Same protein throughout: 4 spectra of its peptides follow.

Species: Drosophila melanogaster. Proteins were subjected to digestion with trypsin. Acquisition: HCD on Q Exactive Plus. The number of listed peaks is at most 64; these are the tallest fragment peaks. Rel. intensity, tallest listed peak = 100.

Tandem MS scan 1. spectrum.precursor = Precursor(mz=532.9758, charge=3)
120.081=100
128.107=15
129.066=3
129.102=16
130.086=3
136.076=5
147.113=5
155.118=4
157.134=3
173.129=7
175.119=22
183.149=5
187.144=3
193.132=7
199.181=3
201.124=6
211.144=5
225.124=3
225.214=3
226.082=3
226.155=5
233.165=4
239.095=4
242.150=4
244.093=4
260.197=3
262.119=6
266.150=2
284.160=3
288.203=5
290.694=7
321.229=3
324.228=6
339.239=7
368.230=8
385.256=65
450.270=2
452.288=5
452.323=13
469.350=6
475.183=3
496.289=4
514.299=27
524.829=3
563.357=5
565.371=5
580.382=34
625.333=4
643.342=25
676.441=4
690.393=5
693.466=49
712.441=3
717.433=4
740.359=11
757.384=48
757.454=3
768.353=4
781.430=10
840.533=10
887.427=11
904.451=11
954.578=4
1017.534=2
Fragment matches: 175.119 -> y1 | 288.203 -> y2 | 385.256 -> y3 | 193.132 -> y3++ | 514.299 -> y4 | 643.342 -> y5 | 757.384 -> y6 | 904.451 -> y7 | 1017.534 -> y8 | 226.155 -> b2 | 339.239 -> b3 | 452.323 -> b4 | 580.382 -> b5 | 290.694 -> b5++ | 693.466 -> b6 | 840.533 -> b7 | 954.578 -> b8 | 368.230 -> y3-NH3 | 496.289 -> y4-H2O | 625.333 -> y5-H2O | 740.359 -> y6-NH3 | 887.427 -> y7-NH3 | 321.229 -> b3-H2O | 563.357 -> b5-NH3 | 676.441 -> b6-NH3 | 183.149 -> int(PL-CO) | 211.144 -> int(PL) | 226.082 -> int(NE-H2O) | 242.150 -> int(LQ) | 244.093 -> int(NE) | 262.119 -> int(FN) | 324.228 -> int(PLL) | 452.288 -> int(PLLQ) | 565.371 -> int(PLLQL) | 712.441 -> int(PLLQLF) | 120.081 -> immonium F
Candidate peptides:
#1 KPLLQLFNEEPLR	very strong, 99%

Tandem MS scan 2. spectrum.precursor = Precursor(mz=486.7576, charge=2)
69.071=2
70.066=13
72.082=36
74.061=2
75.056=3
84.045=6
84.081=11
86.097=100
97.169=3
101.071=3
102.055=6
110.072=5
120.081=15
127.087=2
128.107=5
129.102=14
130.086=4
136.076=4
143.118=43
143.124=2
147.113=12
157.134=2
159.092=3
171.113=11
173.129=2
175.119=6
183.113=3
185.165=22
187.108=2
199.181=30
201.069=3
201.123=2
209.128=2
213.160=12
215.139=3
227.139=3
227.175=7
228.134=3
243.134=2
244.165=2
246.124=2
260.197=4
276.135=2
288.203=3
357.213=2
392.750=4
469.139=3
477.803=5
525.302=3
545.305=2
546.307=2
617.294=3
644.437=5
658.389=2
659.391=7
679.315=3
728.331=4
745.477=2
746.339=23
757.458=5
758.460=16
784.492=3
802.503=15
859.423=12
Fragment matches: 147.113 -> y1 | 260.197 -> y2 | 617.294 -> y4 | 746.339 -> y5 | 859.423 -> y6 | 227.175 -> b2 | 129.102 -> y1-H2O | 130.086 -> y1-NH3 | 728.331 -> y5-H2O | 199.181 -> a2 | 84.045 -> immonium E-H2O | 84.081 -> immonium K-NH3 | 86.097 -> immonium L/I | 102.055 -> immonium E
Candidate peptides:
#1 LLEEC(+125.05)LK	very strong, 98%
Another precursor seems to contribute: GIGTAVTLIK, 2+, precursor 486.81. Ions: 171.113 -> b2 | 228.134 -> b3 | 644.437 -> y6 | 745.477 -> y7 | 802.503 -> y8

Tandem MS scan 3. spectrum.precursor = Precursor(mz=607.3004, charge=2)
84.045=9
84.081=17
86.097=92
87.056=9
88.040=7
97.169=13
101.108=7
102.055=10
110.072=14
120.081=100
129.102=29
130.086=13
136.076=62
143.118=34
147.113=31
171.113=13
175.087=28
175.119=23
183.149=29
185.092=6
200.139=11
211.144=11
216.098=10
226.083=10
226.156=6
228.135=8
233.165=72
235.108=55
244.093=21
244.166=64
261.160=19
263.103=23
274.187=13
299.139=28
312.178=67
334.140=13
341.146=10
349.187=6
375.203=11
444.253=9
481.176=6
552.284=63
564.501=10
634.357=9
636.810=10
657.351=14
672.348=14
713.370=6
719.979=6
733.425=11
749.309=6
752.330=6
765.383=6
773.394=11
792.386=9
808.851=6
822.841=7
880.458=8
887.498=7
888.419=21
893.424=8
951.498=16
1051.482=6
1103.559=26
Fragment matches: 147.113 -> y1 | 244.166 -> y2 | 634.357 -> y5 | 733.425 -> y6 | 880.458 -> y7 | 951.498 -> y8 | 263.103 -> b2 | 334.140 -> b3 | 481.176 -> b4 | 129.102 -> y1-H2O | 130.086 -> y1-NH3 | 226.156 -> y2-H2O | 887.498 -> y8-CH4SO | 88.040 -> a1 | 235.108 -> a2 | 84.081 -> immonium K-NH3 | 86.097 -> immonium L/I | 87.056 -> immonium N | 101.108 -> immonium K | 120.081 -> immonium F | 136.076 -> immonium Y
Candidate peptides:
#1 DFAM(+15.99)VNYIPK	very strong, 99%
Another precursor seems to contribute: YYDTPWDVR, 2+, precursor 607.78. Ions: 175.119 -> y1 | 274.187 -> y2 | 672.348 -> y5 | 773.394 -> y6 | 888.419 -> y7 | 1051.482 -> y8

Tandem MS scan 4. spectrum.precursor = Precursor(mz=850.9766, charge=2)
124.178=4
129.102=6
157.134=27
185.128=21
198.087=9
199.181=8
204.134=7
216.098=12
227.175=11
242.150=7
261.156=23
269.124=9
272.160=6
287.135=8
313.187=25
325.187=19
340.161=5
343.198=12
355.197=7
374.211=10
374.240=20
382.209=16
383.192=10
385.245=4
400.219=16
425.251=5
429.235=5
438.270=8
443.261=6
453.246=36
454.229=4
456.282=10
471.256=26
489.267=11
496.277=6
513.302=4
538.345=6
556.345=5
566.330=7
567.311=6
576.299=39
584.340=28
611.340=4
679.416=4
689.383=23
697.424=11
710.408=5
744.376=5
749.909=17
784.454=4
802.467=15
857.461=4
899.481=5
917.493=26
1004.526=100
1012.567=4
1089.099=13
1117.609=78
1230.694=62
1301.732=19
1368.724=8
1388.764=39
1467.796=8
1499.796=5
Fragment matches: 204.134 -> y2 | 261.156 -> y3 | 374.240 -> y4 | 489.267 -> y5 | 576.299 -> y6 | 689.383 -> y7 | 802.467 -> y8 | 917.493 -> y9 | 1004.526 -> y10 | 1117.609 -> y11 | 1230.694 -> y12 | 1301.732 -> y13 | 1388.764 -> y14 | 185.128 -> b2 | 313.187 -> b3 | 400.219 -> b4 | 471.256 -> b5 | 584.340 -> b6 | 697.424 -> b7 | 784.454 -> b8 | 899.481 -> b9 | 1012.567 -> b10 | 129.102 -> y1-H2O | 1499.796 -> y15-NH3 | 749.909 -> y15-H2O++ | 382.209 -> b4-H2O | 383.192 -> b4-NH3 | 453.246 -> b5-H2O | 454.229 -> b5-NH3 | 566.330 -> b6-H2O | 567.311 -> b6-NH3 | 679.416 -> b7-H2O | 157.134 -> a2 | 443.261 -> a5 | 556.345 -> a6 | 198.087 -> int(QS-H2O) | 216.098 -> int(QS) | 242.150 -> int(IQ) | 269.124 -> int(QSA-H2O) | 272.160 -> int(SAL) | 287.135 -> int(QSA) | 385.245 -> int(SALL) | 429.235 -> int(LLSD)
Candidate peptides:
#1 AIQSALLSDIISDLGGK	very strong, 99%
Another precursor seems to contribute: IIM(+15.99)PGLTELVVTSAQQVTDHLIR, 3+, precursor 850.81. Ions: 227.175 -> b2 | 374.211 -> b3 | 538.345 -> y4 | 1368.724 -> y12 | 1467.796 -> y13

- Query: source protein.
  RanBP21 (Ranbp21, Q9BP41).

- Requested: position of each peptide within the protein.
  KPLLQLFNEEPLR (288-300), DFAMVNYIPK (393-402), LLEECLK (537-543), AIQSALLSDIISDLGGK (1031-1047).

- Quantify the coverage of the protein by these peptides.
  Coverage = 47/1241 residues = 4%.